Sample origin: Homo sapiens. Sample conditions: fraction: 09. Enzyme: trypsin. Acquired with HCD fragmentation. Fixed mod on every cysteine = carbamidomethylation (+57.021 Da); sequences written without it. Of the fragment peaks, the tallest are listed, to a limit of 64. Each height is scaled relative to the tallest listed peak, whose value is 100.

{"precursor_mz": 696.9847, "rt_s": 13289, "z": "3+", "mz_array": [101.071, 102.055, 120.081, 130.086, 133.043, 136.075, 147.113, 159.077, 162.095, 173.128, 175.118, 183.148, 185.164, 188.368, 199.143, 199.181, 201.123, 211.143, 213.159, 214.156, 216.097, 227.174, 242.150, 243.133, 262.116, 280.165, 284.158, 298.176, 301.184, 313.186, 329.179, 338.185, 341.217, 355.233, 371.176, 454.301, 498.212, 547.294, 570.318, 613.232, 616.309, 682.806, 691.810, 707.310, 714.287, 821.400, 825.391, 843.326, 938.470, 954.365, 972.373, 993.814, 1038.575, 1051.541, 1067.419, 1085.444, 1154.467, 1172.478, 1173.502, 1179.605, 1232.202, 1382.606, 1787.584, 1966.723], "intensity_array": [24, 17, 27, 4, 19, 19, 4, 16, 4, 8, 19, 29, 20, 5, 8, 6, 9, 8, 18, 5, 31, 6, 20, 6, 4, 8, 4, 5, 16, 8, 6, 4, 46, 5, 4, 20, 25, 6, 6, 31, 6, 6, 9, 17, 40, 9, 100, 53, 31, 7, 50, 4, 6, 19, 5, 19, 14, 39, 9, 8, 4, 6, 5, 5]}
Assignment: TGGLFACPLSLEETDCYR
Assignment confidence: 0.99
Modifications: only the fixed ones
Chemical formula: C89H137N23O31S2
Precursor mass error: +1.5 ppm
Share of listed intensity explained: 57%
From protein: Integrin alpha-7 (ITGA7, Q13683)
Neutral mass: 2087.932 Da
Assigned peaks: {"102.06": "imm E", "120.08": "imm F", "133.04": "imm C(cam)", "136.08": "imm Y", "159.08": "b_2", "173.13": "internal-LS-CO", "175.12": "y_1", "183.15": "internal-PL-CO", "201.12": "internal-LS", "211.14": "internal-PL", "216.10": "b_3", "243.13": "internal-LE", "280.17": "internal-PLS-H2O", "298.18": "internal-PLS", "301.18": "a_4", "329.18": "b_4", "338.19": "y_2", "371.18": "internal-CPL", "498.21": "y_3", "547.29": "b_6", "613.23": "y_4", "682.81": "y_11-H2O^2+", "691.81": "y_11^2+", "707.31": "b_7", "714.29": "y_5", "843.33": "y_6", "954.37": "y_7-H2O", "972.37": "y_7", "1085.44": "y_8", "1154.47": "y_9-H2O", "1172.48": "y_9", "1382.61": "y_11"}